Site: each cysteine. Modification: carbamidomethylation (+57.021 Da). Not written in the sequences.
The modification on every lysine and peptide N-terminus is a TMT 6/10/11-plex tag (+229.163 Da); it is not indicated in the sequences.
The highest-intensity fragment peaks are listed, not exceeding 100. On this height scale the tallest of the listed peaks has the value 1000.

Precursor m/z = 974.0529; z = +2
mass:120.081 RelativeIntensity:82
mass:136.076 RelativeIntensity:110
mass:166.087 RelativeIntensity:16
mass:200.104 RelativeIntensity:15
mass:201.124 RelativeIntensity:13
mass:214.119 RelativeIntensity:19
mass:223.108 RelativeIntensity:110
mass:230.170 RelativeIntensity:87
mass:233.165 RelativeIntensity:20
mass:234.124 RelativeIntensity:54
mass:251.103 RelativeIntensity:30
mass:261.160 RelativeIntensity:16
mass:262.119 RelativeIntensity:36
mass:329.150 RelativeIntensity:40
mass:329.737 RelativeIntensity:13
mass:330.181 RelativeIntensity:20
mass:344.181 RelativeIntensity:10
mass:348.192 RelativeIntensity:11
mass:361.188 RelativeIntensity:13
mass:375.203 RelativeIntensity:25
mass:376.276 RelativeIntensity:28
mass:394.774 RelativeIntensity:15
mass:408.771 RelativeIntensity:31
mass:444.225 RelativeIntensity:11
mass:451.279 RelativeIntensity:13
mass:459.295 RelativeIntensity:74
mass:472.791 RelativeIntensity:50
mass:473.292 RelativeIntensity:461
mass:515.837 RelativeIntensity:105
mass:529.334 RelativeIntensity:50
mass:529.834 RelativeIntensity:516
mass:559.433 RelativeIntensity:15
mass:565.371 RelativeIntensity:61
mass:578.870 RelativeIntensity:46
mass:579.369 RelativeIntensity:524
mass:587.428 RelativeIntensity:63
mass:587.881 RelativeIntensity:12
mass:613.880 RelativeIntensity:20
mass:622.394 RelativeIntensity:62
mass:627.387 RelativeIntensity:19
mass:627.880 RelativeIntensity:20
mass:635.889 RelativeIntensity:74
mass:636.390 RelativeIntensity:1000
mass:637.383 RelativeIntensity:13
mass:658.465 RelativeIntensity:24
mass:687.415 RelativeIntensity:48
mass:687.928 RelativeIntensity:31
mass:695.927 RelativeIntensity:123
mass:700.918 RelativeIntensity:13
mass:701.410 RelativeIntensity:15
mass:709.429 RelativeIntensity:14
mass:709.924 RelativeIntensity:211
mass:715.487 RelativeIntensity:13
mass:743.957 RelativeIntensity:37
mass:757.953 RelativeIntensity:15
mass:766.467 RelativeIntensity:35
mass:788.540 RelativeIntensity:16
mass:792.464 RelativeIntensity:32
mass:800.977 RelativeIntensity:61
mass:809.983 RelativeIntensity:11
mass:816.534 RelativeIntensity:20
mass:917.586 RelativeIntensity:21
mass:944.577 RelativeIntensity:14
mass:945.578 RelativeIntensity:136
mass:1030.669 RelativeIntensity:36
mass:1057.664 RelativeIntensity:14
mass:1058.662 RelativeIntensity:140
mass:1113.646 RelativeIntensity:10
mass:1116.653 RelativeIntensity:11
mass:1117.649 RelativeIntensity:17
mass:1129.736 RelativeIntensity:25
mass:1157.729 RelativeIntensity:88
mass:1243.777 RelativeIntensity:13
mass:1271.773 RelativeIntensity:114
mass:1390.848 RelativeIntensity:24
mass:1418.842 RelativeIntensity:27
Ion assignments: 120.081 is Imm-F | 136.076 is Imm-Y | 166.087 is y1 | 201.124 is int(LS) | 214.119 is int(VN) | 223.108 is int(SY-CO) | 230.170 is whole tag | 233.165 is int(FL-CO) | 234.124 is int(NF-CO) | 251.103 is int(SY) | 261.160 is int(FL) | 262.119 is int(NF) | 329.150 is y2 | 330.181 is int(FLS-H2O) | 344.181 is int(TEL) | 348.192 is int(FLS) | 361.188 is int(VNF) | 375.203 is int(NFL) | 529.834 is b6++ | 559.433 is a1 | 579.369 is b7++ | 587.428 is b1 | 627.387 is b8-H2O++ | 627.880 is b8-NH3++ | 636.390 is b8++ | 658.465 is b2 | 700.918 is b9-H2O++ | 701.410 is b9-NH3++ | 709.924 is b9++ | 715.487 is b3 | 757.953 is b10-NH3++ | 766.467 is b10++ | 788.540 is a4 | 800.977 is b11-H2O++ | 809.983 is b11++ | 816.534 is b4 | 917.586 is a5 | 945.578 is b5 | 1030.669 is a6 | 1058.662 is b6 | 1129.736 is a7 | 1157.729 is b7 | 1243.777 is a8 | 1271.773 is b8 | 1390.848 is a9 | 1418.842 is b9
Possible sequences:
1. KAGTELVNFLSYF (99%)
Theoretical neutral mass: 1946.0919 Da; Precursor mass error: -0.3 ppm; Matched intensity: 72%; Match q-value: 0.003; Observed mass: 1946.091 Da

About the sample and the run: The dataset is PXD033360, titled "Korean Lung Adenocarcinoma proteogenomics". Derived from Homo sapiens. Sample conditions: material: lung tissue; clinical group: never-smoker lung adenocarcinoma without EGFR or ALK alteration; extract: tryptic peptides, high-pH reversed-phase fraction, global proteome; fraction: 24. The digesting enzyme was trypsin. Peptides were fragmented with HCD and the spectra were recorded on Q Exactive.